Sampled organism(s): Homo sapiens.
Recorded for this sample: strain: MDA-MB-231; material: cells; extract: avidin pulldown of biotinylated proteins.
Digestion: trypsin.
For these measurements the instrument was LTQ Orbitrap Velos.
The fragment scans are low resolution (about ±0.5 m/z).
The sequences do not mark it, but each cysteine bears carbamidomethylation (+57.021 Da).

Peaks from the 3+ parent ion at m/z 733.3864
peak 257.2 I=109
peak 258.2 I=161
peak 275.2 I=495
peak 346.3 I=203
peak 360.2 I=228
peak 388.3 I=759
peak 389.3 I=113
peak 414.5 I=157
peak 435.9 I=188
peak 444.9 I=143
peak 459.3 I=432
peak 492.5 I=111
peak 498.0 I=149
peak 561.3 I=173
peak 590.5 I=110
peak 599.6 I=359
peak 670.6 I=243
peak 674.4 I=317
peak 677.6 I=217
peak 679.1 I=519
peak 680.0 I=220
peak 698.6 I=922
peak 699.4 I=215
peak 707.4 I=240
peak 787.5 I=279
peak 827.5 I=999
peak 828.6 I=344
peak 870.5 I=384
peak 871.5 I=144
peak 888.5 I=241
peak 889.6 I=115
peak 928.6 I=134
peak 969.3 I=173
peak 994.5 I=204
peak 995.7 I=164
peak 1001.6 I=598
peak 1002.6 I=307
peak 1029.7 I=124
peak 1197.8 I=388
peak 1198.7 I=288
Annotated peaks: y2 +KK at 275.2 | y7 at 827.5 | y7^2+ at 414.5 | y8 +T at 928.6 | y9 +T at 1029.7 | y11 +PA at 1197.8 | y11^2+ at 599.6 | b5 at 561.3 | b6 +L at 674.4 | b7 +I at 787.5 | b8 +T at 888.5 | b8^2+ at 444.9 | b9 +L at 1001.6 | y2-18 at 257.2 | y2-17 at 258.2 | y11-18^2+ at 590.5 | b8-18 at 870.5 | b13-18^2+ at 677.6 | y7 isotope at 828.6 | b8 isotope at 889.6 | b9 isotope at 1002.6 | y11 isotope at 1198.7
ID: [+27.9949]-RSSSDLITLPATTPPCPTKK
P(correct): 15%
Could also be: RSSS[+27.9949]DLITLPATTPPCPTKK, 5%; RS[+27.9949]SSDLITLPATTPPCPTKK, 5%; RSS[+27.9949]SDLITLPATTPPCPTKK, 5%
Positional isomers that this scan does not fully resolve.